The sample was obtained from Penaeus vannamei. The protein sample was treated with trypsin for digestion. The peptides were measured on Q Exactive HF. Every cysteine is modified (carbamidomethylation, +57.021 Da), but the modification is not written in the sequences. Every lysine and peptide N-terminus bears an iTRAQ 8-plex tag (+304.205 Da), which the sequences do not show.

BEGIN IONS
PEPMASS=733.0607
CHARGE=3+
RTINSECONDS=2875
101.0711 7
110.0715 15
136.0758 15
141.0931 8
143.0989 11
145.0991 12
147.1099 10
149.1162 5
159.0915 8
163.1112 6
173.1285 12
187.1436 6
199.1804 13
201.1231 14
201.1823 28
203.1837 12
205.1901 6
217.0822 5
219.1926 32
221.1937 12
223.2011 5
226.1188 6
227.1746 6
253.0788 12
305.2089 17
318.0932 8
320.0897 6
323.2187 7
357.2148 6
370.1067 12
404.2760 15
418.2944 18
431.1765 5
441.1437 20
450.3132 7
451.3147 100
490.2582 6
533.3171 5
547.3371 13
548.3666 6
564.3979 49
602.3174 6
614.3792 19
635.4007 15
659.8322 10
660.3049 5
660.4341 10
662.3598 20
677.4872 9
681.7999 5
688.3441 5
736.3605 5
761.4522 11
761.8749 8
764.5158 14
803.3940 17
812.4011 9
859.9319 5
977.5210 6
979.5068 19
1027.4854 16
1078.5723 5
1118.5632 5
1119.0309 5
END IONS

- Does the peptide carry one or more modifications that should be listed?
  Yes, it bears oxidation on M5.

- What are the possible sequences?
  {"IEIGM(ox)DVAASEFYK": 0.99}

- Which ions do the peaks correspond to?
  y1 = 451.31 | b6 = 979.51 | y2 = 614.38 | b1 = 418.29 | cleaved tag = 305.21 | immonium Y = 136.08 | b2 = 547.34 | y3 = 761.45 | y5 = 977.52 | int GM(ox)D = 320.09 | b7 = 1078.57

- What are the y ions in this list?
  y1, y2, y3 and y5.

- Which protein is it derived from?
  phosphopyruvate hydratase (eno, G3GDU2), residues 63 to 76.

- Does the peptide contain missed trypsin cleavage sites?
  None present.